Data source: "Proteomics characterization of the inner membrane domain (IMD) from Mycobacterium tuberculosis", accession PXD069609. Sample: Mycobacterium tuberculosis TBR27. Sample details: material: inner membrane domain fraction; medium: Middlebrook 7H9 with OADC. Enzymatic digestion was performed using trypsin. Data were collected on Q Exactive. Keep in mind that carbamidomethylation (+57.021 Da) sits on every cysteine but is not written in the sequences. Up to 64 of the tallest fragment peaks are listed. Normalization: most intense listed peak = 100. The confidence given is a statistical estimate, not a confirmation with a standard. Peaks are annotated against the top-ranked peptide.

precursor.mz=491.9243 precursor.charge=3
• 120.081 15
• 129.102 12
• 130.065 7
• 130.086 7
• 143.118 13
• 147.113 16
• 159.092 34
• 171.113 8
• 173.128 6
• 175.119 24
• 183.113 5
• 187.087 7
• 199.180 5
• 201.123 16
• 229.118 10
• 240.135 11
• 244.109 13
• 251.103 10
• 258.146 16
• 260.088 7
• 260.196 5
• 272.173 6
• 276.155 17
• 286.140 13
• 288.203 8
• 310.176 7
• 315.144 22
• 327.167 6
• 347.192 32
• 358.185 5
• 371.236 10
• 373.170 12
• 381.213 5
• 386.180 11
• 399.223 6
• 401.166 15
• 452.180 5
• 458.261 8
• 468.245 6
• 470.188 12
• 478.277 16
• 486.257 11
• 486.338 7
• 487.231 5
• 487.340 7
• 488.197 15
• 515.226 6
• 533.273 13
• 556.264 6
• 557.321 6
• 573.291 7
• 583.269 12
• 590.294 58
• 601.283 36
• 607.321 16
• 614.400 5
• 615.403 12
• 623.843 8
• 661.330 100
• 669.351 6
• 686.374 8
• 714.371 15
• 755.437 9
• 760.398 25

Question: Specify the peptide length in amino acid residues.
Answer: Number of residues: 14.

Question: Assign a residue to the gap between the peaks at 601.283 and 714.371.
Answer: Gap: 113.088 | Match: leucine or isoleucine (L/I) | Residue mass: 113.084

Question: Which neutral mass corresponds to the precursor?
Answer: 1472.751 Da, obtained as 3 × (m/z − 1.00728).

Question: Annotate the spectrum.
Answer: 147.11 [y1+] | 276.16 [y2+] | 347.19 [y3+] | 533.27 [y4+] | 590.29 [y5+] | 661.33 [y6+] | 760.40 [y7+] | 201.12 [b2+] | 373.17 [b4+] | 486.26 [b5+] | 601.28 [b6+] | 714.37 [b7+] | 129.10 [y1-H2O+] | 130.09 [y1-NH3+] | 258.15 [y2-H2O+] | 183.11 [b2-H2O+] | 468.25 [b5-H2O+] | 583.27 [b6-H2O+] | 173.13 [a2+] | 458.26 [a5+] | 573.29 [a6+] | 686.37 [a7+] | 143.12 [internal GI-CO] | 171.11 [internal GI] | 229.12 [internal ID] | 244.11 [internal GW] | 260.09 [internal SDG] | 286.14 [internal DGI] | 315.14 [internal AGW] | 386.18 [internal AGWA] | 399.22 [internal GIDI] | 401.17 [internal DGID] | 159.09 [imm. W]

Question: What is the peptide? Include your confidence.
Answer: LSDGIDIVAGWAEK - confident

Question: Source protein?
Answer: Fatty acid synthase (fas, A0ABD4PYJ0), residues 291 to 304; it is shared, with other genes numbering 1.

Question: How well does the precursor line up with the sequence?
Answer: Theoretical m/z = 491.9243, thus error = 0.0 ppm.